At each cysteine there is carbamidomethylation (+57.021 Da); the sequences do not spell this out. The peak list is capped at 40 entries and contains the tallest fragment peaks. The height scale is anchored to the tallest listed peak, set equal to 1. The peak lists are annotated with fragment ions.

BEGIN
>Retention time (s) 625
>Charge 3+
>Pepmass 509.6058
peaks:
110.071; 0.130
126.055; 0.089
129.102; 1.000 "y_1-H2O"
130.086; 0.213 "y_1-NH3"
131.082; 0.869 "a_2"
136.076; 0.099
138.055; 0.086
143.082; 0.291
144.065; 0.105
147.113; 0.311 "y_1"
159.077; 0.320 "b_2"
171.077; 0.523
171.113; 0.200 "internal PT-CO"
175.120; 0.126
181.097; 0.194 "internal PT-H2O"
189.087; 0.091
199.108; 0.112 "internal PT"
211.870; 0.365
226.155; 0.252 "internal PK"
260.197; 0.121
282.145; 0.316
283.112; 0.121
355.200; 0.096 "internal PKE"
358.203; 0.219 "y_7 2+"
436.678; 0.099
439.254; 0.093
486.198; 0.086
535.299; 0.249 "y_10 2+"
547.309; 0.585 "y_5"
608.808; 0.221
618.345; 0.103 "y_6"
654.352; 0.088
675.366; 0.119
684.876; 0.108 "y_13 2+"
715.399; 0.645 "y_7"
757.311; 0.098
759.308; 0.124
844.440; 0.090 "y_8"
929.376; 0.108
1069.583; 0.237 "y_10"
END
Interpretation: SAPTTPKEPAPTTTK
Estimated confidence: 99%
Mods: none
Mass error: -2.1 ppm
Intensity explained: 62%
Bonds covered: 7 of 14
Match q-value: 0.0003

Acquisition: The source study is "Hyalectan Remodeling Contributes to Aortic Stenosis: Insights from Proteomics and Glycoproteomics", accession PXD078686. The sample analysed here came from Homo sapiens. Sample conditions: material: aortic valve leaflet; extract: 4 M guanidine hydrochloride extract (core matrisome), deglycosylated. Enzyme used for proteolysis: trypsin. Fragmentation was carried out by HCD, with Q Exactive HF as the instrument.